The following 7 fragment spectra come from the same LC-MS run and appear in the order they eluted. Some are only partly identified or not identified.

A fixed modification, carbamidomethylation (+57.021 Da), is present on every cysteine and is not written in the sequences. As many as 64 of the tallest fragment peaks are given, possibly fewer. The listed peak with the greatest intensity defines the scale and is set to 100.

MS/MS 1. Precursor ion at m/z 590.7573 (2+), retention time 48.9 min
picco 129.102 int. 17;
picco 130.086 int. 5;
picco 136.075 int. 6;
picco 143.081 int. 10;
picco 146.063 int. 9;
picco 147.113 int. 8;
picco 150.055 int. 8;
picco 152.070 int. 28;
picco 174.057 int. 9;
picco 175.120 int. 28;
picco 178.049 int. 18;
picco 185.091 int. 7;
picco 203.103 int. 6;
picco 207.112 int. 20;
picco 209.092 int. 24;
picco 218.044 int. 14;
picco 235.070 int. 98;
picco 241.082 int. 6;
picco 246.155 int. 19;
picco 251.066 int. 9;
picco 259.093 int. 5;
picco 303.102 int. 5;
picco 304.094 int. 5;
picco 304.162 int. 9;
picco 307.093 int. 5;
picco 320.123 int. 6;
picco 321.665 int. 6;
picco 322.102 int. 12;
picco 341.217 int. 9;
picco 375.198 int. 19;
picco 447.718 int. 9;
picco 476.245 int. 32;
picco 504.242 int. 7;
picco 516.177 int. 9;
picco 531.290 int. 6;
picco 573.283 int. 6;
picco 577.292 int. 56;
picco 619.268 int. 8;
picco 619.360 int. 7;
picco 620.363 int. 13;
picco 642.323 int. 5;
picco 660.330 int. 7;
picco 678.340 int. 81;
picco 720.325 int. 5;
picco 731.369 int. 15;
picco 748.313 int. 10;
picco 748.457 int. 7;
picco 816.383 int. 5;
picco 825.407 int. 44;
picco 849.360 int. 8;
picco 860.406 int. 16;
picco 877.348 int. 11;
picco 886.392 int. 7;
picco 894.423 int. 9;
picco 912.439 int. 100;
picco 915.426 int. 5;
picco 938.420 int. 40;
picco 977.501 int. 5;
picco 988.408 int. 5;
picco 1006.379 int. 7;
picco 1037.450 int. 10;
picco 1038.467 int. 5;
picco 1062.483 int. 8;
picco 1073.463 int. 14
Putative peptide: M[Oxidation]EWREEER (confidence 0.55)
Explained peaks:
- 175.120: y1
- 304.162: y2
- 619.268: b4
- 748.313: b5
- 877.348: b6
- 849.360: a6

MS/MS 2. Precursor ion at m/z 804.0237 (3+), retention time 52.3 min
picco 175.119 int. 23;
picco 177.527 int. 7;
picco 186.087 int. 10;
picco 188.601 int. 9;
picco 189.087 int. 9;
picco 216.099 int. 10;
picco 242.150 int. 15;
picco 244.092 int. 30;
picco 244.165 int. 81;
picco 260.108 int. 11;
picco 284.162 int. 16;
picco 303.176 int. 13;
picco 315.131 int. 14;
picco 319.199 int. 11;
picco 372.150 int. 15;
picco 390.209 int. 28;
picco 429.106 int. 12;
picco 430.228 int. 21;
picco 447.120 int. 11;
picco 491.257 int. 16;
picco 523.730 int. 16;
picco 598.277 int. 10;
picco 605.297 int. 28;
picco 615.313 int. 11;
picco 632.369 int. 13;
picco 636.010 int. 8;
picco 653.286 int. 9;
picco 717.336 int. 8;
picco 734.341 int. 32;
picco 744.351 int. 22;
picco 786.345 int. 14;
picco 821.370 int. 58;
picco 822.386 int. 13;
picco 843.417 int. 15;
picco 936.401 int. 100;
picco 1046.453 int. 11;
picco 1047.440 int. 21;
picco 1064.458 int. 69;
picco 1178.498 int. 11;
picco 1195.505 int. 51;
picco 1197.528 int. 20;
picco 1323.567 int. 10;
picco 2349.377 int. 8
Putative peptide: TSLQGQEVDQQMQDSENTSQR via the M+1 peak (confidence 0.99)
Modifications: none
Chemical formula: C93H153N31O42S
Order taken from the database: T1-S2, L3-Q4, G5-Q6, D9-Q10
Explained peaks:
- 175.119: y1
- 303.176: y2
- 390.209: y3
- 491.257: y4
- 605.297: y5
- 734.341: y6
- 821.370: y7
- 936.401: y8
- 1064.458: y9
- 1195.505: y10
- 1323.567: y11
- 189.087: b2
- 430.228: b4
- 615.313: b6
- 744.351: b7
- 843.417: b8
- 1046.453: y9-H2O
- 1047.440: y9-NH3
- 523.730: y9-H2O(2+)
- 653.286: y11-H2O(2+)
- 284.162: b3-H2O
- 598.277: b6-NH3
- 1197.528: b11-NH3
- 186.087: internal QG
- 216.099: internal NT
- 242.150: internal LQ
- 244.092: internal DQ
- 260.108: internal QM
- 315.131: internal GQE
- 372.150: internal DQQ

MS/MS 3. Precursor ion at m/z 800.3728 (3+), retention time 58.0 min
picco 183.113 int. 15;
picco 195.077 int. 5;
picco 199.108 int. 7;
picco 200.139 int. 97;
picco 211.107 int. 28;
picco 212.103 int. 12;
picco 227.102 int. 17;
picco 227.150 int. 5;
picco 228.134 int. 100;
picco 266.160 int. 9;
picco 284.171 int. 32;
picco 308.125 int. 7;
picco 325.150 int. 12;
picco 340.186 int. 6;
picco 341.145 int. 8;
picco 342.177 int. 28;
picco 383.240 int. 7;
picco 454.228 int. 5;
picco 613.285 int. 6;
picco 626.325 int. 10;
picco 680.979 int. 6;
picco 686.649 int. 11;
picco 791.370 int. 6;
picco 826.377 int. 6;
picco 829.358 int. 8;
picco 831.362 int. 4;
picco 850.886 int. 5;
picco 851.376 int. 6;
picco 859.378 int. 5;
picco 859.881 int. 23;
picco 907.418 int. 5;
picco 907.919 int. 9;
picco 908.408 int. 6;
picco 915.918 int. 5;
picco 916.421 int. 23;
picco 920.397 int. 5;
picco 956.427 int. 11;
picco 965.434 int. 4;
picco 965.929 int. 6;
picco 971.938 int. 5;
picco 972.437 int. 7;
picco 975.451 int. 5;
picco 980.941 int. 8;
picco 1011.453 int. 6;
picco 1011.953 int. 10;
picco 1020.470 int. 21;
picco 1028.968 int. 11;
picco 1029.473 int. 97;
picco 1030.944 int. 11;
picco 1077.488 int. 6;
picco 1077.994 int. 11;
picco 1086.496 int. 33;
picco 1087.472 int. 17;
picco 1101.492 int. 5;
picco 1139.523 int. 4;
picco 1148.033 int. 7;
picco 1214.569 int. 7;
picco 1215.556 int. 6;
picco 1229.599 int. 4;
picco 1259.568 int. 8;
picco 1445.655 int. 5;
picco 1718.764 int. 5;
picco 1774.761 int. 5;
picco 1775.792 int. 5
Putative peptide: NLNPELGTDTDKEQW[Dioxidation]NEVHK (confidence 0.85)
Modifications: dioxidation on W15
Chemical formula: C101H155N29O39
Precursor error: -3.0 ppm
Order taken from the database: N1-L2, T8-D9, T10-D11, Q14-W15, N16-E17, H19-K20
Explained peaks:
- 284.171: y2
- 383.240: y3
- 626.325: y5
- 972.437: y7
- 1101.492: y8
- 1229.599: y9
- 1445.655: y11
- 831.362: y13(2+)
- 1718.764: y14
- 859.881: y14(2+)
- 916.421: y15(2+)
- 980.941: y16(2+)
- 1029.473: y17(2+)
- 686.649: y17(3+)
- 1086.496: y18(2+)
- 228.134: b2
- 342.177: b3
- 266.160: y2-H2O
- 826.377: y6-H2O
- 850.886: y14-H2O(2+)
- 851.376: y14-NH3(2+)
- 907.418: y15-H2O(2+)
- 907.919: y15-NH3(2+)
- 971.938: y16-H2O(2+)
- 1020.470: y17-H2O(2+)
- 1077.488: y18-H2O(2+)
- 1077.994: y18-NH3(2+)
- 211.107: b2-NH3
- 325.150: b3-NH3
- 200.139: a2
- 199.108: internal PE-CO
- 212.103: internal NP
- 227.102: internal PE
- 340.186: internal PEL
- 341.145: internal NPE
- 454.228: internal LNPE
- 613.285: internal PELGTD

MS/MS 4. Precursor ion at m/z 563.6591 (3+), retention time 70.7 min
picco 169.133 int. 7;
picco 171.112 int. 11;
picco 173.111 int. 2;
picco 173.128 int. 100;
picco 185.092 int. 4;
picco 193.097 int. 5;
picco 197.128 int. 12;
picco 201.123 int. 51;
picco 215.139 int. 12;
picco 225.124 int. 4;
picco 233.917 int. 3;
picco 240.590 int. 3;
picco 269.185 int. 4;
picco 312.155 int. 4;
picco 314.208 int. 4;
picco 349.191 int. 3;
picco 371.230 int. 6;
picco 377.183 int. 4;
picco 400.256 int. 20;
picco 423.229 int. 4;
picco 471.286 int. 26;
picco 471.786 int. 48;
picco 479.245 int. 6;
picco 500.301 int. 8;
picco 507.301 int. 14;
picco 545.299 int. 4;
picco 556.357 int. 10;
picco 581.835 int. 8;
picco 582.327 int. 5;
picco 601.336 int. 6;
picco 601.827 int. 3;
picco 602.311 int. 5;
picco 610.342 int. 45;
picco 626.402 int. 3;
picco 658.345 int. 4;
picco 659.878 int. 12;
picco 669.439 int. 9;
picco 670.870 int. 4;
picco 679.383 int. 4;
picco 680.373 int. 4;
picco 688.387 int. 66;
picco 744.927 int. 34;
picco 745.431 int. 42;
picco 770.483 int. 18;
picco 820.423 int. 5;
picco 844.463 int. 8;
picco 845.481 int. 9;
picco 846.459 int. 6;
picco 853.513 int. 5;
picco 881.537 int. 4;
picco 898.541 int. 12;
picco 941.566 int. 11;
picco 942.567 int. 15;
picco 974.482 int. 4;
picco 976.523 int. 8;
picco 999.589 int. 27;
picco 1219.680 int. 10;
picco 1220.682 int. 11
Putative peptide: SLIGVGYTQTLRPGVK (confidence 0.99)
Modifications: none
Chemical formula: C76H129N21O22
Precursor error: -3.9 ppm
Cleavage: one end was not made by the enzyme
Order taken from the database: S1-L2, P13-K16
Explained peaks:
- 400.256: y4
- 556.357: y5
- 669.439: y6
- 770.483: y7
- 898.541: y8
- 999.589: y9
- 500.301: y9(2+)
- 581.835: y10(2+)
- 1219.680: y11
- 610.342: y11(2+)
- 659.878: y12(2+)
- 688.387: y13(2+)
- 744.927: y14(2+)
- 201.123: b2
- 314.208: b3
- 371.230: b4
- 601.336: y11-H2O(2+)
- 601.827: y11-NH3(2+)
- 679.383: y13-H2O(2+)
- 173.128: a2
- 171.112: internal IG
- 197.128: internal TL-H2O
- 215.139: internal TL
- 377.183: internal GVGY
- 745.431: y14(2+) iso1
- 1220.682: y11 iso1

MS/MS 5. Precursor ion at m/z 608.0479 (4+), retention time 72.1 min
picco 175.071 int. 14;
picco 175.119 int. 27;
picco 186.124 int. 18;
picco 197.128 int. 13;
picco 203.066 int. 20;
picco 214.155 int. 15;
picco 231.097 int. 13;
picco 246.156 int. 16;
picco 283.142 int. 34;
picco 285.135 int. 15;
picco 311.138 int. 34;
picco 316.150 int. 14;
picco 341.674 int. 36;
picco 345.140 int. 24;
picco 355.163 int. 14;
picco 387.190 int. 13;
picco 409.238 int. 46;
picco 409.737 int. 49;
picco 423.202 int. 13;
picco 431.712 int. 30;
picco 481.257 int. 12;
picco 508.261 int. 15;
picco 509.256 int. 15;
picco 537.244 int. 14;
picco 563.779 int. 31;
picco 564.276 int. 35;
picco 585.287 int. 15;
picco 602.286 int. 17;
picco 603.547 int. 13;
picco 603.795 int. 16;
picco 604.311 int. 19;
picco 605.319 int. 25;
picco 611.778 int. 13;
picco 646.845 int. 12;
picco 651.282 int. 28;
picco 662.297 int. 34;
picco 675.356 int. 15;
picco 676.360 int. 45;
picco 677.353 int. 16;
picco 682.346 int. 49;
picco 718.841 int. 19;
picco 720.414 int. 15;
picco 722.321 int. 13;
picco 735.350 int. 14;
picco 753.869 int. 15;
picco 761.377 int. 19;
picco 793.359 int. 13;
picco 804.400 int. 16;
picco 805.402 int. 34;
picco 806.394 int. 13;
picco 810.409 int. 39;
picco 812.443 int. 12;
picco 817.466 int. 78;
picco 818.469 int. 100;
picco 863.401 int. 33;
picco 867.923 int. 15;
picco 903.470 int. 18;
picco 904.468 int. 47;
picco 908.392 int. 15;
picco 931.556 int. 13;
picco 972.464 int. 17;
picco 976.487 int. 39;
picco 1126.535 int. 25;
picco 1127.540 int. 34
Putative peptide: unidentified

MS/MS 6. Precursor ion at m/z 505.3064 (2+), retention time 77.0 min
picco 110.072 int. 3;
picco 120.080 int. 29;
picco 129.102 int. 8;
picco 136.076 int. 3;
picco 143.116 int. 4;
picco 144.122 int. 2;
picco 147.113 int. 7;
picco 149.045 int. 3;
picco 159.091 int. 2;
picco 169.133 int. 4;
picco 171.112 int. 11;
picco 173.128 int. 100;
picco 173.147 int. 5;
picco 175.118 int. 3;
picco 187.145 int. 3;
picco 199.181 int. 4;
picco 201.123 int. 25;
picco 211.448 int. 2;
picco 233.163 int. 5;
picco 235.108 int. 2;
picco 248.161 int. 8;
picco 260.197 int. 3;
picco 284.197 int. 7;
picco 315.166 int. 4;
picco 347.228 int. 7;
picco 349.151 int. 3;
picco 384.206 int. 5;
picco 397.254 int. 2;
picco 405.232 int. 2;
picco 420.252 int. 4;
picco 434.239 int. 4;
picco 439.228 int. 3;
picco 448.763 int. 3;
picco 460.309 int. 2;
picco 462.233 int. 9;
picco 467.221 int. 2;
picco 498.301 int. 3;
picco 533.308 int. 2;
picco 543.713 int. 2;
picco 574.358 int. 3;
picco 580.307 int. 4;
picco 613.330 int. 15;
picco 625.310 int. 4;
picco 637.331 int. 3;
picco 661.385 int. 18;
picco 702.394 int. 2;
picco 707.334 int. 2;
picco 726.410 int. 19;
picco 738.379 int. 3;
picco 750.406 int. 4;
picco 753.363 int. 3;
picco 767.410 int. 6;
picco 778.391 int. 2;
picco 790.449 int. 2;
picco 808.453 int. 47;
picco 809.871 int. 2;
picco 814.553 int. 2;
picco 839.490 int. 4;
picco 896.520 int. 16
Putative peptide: LGLLDTHLK (confidence 0.99)
Modifications: none
Chemical formula: C46H80N12O13
Precursor error: +1.5 ppm
Cleavage: one end was not made by the enzyme
Order taken from the database: none
Explained peaks:
- 147.113: y1
- 260.197: y2
- 397.254: y3
- 498.301: y4
- 613.330: y5
- 726.410: y6
- 839.490: y7
- 420.252: y7(2+)
- 896.520: y8
- 448.763: y8(2+)
- 171.112: b2
- 284.197: b3
- 750.406: b7
- 129.102: y1-H2O
- 143.116: a2
- 467.221: internal LDTH
- 110.072: imm. H

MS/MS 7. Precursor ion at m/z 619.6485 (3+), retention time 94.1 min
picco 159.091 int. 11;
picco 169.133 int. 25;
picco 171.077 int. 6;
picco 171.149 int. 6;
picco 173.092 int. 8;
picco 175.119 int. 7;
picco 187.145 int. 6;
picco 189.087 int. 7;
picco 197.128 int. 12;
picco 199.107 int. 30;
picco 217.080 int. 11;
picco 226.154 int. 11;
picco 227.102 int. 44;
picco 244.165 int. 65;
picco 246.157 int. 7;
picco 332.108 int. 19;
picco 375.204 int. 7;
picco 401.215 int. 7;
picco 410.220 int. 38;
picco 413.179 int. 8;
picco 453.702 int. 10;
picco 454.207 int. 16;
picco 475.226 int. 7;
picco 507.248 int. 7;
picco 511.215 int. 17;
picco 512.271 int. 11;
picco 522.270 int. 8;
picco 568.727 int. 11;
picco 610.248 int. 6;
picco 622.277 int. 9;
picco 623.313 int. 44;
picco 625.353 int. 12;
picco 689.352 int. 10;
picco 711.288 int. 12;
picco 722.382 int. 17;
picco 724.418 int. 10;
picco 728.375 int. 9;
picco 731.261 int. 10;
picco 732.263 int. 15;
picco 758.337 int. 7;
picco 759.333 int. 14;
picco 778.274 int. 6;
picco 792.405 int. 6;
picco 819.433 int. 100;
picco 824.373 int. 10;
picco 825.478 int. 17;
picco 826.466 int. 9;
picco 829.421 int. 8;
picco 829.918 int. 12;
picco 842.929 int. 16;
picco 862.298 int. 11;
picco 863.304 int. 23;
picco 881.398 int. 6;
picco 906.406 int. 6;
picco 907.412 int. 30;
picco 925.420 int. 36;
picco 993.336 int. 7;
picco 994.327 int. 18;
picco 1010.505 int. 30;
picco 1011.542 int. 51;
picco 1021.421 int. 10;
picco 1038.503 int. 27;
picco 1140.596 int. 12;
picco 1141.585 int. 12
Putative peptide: TATQSAEITIPVTFEAR and a sodium ion in place of a proton (+21.982 Da), position not fixed by the fragments (confidence 0.90)
Explained peaks:
- 175.119: y1
- 246.157: y2
- 522.270: y4
- 623.313: y5
- 722.382: y6
- 819.433: y7
- 410.220: y7(2+)
- 728.375: y13(2+)
- 792.405: y14(2+)
- 842.929: y15(2+)
- 173.092: b2
- 711.288: b7
- 824.373: b8
- 925.420: b9
- 1038.503: b10
- 401.215: y7-H2O(2+)
- 907.412: b9-H2O
- 1010.505: a10

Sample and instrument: The sample derives from Cricetulus griseus. Enzyme: trypsin. The instrument in this experiment was Orbitrap Eclipse; ions were fragmented by HCD.